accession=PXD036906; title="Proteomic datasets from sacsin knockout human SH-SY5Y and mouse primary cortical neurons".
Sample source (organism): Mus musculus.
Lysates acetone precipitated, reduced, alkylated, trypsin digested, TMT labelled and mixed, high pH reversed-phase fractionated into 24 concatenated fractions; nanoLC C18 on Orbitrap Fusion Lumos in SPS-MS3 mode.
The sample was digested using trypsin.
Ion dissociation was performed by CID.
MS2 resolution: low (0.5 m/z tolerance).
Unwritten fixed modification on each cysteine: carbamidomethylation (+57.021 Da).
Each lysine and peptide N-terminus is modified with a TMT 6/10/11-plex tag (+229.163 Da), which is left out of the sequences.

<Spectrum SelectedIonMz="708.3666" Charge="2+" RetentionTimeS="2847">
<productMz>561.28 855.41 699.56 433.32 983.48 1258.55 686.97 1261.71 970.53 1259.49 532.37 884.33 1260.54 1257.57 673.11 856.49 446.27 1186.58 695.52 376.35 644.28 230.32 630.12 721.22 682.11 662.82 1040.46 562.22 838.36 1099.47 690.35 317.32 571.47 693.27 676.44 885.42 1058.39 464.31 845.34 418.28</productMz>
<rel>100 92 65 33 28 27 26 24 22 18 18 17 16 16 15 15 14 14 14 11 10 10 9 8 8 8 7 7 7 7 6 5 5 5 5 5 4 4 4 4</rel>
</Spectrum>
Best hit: SEDCYVGK [99%]
Error: +1.3 ppm
Matched intensity: 68%
Backbone bonds with an ion: 7 of 7
Protein match: Tissue-type plasminogen activator (Plat, P11214)
Protein positions: 210-217
Species: Mus musculus
Order not shown by the fragments: none
Explained peaks:
ion	m/z
b(3)	561.28
y(5)	855.41
p-H2O++	699.56
y(2)	433.32
b(6)	983.48
y(6)	970.53
y(3)	532.37
b(5)	884.33
y(5) 13C	856.49
b(2)	446.27
y(4)	695.52
y(1)	376.35
b(4)	721.22
b(7)	1040.46
b(3) 13C	562.22
y(5)-NH3	838.36
y(7)	1099.47
b(1)	317.32
a(4)	693.27
b(5) 13C	885.42
a(2)	418.28